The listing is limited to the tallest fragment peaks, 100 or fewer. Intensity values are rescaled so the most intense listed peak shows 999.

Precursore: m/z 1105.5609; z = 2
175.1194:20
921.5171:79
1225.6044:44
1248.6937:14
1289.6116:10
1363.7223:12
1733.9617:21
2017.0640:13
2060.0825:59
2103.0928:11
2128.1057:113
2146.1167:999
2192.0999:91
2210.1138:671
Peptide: EM[+15.9949]AETLRDVIDSNIFVVSR
Probability correct: 90%
Not ruled out: none found
Formula: C94H156N26O33S
Precursor error: +1.1 ppm
Intensity explained: 41%
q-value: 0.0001
Protein: Global transcriptional regulator CodY (codY, P39779)
Species: Bacillus subtilis
Residues whose order the peaks leave open: E1-E4, T5-R7, V9-D11, S12-S18
Fragment ions:
p: 2210.1138
y8: 921.5171
b11-CH4SO: 1225.6044
y15: 1733.9617
y1: 175.1194
y11: 1248.6937
y18-CH4SO: 2017.0640
y12: 1363.7223
b11: 1289.6116

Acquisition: The sample originates from Bacillus subtilis subsp. subtilis str. 168. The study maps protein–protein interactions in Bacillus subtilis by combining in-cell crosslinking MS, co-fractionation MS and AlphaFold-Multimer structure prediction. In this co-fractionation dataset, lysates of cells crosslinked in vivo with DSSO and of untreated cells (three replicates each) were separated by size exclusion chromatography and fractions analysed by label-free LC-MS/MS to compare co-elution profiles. Recorded for this sample: strain: 168. Digestion enzyme: trypsin. Recorded on Q Exactive.